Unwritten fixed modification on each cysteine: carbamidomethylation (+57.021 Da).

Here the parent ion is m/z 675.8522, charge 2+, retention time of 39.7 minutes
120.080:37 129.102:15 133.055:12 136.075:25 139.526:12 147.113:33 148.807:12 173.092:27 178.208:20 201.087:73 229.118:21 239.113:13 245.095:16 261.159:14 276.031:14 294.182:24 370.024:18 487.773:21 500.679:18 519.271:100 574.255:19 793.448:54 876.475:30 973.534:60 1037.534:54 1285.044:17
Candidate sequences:
1) AEIPM[+15.9949]TLDAVFK (0.90)
Mods: oxidation on M5
Formula: C61H99N13O19S
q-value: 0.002
Source protein: C-terminal processing peptidase (Fjoh_2561, A5FGS8)
Taxon: Flavobacterium johnsoniae
Order not fixed by the main ion series: A1-E2, P4-M5, T6-V10
Marked peaks: y(1) = 147.113, y(2) = 294.182, y(7) = 793.448, y(9) = 1037.534, y(9)++ = 519.271, b(2) = 201.087, y(1)-H2O = 129.102, y(9)-CH4SO = 973.534, a(2) = 173.092, internal-LD = 229.118, internal-PM[+15.9949] = 245.095, internal-PM[+15.9949]TLD = 574.255, imm F = 120.080

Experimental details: Taxonomy: Flavobacterium johnsoniae UW101. Conditions of this sample: strain: UW101; extract: SDS-PAGE gel bands, trypsin digest. The peptides come from proteins digested with trypsin. Mass spectrometer used: Orbitrap Fusion Lumos.